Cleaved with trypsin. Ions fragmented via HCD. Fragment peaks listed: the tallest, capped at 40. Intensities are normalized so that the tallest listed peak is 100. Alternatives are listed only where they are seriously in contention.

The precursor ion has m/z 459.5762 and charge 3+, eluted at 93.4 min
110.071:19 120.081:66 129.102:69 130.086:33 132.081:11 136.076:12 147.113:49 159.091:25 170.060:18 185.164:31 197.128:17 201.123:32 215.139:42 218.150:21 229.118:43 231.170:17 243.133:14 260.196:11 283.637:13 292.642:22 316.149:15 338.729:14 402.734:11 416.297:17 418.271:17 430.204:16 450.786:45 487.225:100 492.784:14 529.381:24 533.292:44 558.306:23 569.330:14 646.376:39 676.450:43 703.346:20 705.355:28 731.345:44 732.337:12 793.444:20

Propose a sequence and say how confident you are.
TRGDGPFLDSLAK
ID confidence: confident, 99%

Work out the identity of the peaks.
120.081 -> imm. F | 129.102 -> y1-H2O | 130.086 -> y1-NH3 | 147.113 -> y1 | 201.123 -> y2-NH3 | 218.150 -> y2 | 229.118 -> int. LD | 283.637 -> b6-H2O++ | 292.642 -> b6++ | 316.149 -> int. LDS | 430.204 -> b4 | 487.225 -> b5 | 533.292 -> y5 | 646.376 -> y6 | 703.346 -> a7 | 731.345 -> b7 | 793.444 -> y7

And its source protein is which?
Arpin (ARPIN, Q7Z6K5), residues 162 to 174.